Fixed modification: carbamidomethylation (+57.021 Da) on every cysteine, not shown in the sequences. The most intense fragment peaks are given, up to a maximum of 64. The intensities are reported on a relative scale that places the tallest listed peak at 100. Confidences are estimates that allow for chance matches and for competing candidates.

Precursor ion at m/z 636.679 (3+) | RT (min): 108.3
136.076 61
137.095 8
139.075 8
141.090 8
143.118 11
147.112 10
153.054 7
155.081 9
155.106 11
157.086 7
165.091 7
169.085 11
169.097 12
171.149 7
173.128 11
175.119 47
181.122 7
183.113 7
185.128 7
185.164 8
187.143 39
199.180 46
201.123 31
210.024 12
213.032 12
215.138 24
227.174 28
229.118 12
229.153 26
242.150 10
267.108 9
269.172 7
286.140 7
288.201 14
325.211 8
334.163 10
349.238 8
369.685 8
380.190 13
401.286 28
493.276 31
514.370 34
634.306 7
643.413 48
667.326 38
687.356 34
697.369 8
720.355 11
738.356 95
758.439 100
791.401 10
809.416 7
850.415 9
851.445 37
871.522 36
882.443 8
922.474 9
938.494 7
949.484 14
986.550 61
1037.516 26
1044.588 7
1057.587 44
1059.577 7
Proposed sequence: (carb)-EHLLMALADLDELLIR, probability 98%
Molecular formula: C84H142N22O26S; Explained intensity: 59%; Precursor neutral mass: 1907.015 Da
Ions assigned:
175.12 y1
288.20 y2
401.29 y3
514.37 y4
643.41 y5
758.44 y6
871.52 y7
986.55 y8
1057.59 y9
667.33 b5
334.16 b5^2
738.36 b6
369.69 b6^2
851.45 b7
922.47 b8
1037.52 b9
720.36 b6-H2O
185.13 internal-AL
199.18 internal-LL-CO
201.12 internal-DL-CO
227.17 internal-LL
229.12 internal-DL

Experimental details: The biological source of the sample is Homo sapiens. Protease for the digest: trypsin. The fragmentation method was HCD.